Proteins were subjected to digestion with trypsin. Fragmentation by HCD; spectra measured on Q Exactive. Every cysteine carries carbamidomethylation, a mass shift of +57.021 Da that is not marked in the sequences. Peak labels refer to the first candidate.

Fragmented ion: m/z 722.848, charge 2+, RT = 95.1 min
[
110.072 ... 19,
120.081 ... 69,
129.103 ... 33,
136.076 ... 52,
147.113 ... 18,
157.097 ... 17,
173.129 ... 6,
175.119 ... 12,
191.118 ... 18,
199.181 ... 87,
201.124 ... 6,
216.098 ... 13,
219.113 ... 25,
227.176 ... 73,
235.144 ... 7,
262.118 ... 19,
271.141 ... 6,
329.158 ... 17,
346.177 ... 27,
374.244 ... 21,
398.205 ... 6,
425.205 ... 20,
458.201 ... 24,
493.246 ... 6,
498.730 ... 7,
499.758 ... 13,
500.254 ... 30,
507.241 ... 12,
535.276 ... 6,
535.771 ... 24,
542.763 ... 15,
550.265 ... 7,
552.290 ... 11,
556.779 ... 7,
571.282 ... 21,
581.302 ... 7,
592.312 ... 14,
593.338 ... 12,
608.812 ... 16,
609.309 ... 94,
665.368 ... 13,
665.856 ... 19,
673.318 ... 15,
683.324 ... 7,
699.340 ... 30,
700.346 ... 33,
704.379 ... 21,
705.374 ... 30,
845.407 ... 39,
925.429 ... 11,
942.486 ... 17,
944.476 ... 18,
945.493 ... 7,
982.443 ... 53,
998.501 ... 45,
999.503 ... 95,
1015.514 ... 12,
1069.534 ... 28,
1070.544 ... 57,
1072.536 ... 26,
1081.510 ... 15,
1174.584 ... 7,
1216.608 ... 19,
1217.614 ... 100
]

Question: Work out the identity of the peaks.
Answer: 147.113 -> y1; 493.246 -> y5; 550.265 -> y6; 925.429 -> y9; 982.443 -> y10; 1081.510 -> y11; 201.124 -> b2; 129.103 -> y1-H2O; 346.177 -> b3-H2O; 173.129 -> a2; 120.081 -> immonium F; 136.076 -> immonium Y

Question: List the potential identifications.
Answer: LSYVGNNFGSGAMK
How sure: confident
Other candidates: none

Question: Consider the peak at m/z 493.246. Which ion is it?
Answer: You are looking at y5 at m/z 493.246, which corresponds to the last 5 residues (SGAMK), charge 1+.

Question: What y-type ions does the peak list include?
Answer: y1, y5, y6, y9, y10 and y11.

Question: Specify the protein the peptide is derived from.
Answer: RNA polymerase I subunit E (POLR1E, A0A8V0X9P2, Gallus gallus), residues 62 to 75.